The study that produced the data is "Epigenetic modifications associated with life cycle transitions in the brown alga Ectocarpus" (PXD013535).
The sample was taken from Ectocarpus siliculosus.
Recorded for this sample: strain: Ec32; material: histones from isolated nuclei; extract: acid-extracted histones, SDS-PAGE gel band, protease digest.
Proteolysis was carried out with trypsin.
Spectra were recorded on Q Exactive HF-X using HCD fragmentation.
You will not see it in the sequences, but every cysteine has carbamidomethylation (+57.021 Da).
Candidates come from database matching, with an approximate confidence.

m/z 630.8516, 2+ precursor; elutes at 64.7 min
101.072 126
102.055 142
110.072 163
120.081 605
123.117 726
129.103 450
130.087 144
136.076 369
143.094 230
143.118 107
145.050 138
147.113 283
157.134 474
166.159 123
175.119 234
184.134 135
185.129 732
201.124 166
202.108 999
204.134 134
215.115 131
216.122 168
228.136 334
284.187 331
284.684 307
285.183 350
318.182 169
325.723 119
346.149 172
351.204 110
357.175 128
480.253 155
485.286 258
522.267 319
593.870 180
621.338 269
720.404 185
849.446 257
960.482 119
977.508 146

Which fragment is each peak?
| m/z | ion |
|---|---|
| 101.072 | Imm-Q |
| 102.055 | Imm-E |
| 120.081 | Imm-F |
| 129.103 | y1-H2O |
| 130.087 | y1-NH3 |
| 147.113 | y1 |
| 157.134 | a2 |
| 185.129 | b2 |
| 204.134 | y2 |
| 351.204 | y3 |
| 357.175 | internal VQE |
| 480.253 | y9-H2O 2+ |
| 522.267 | y5 |
| 621.338 | y6 |
| 720.404 | y7 |
| 849.446 | y8 |
| 960.482 | y9-NH3 |
| 977.508 | y9 |

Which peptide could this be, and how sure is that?
#1 ALVQEVVGNFGK - 0.99

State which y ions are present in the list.
y1, y2, y3, y5, y6, y7, y8 and y9.

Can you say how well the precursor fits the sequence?
The calculated value is m/z 630.8510, and the resulting error is +1.0 ppm.

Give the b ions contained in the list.
b2.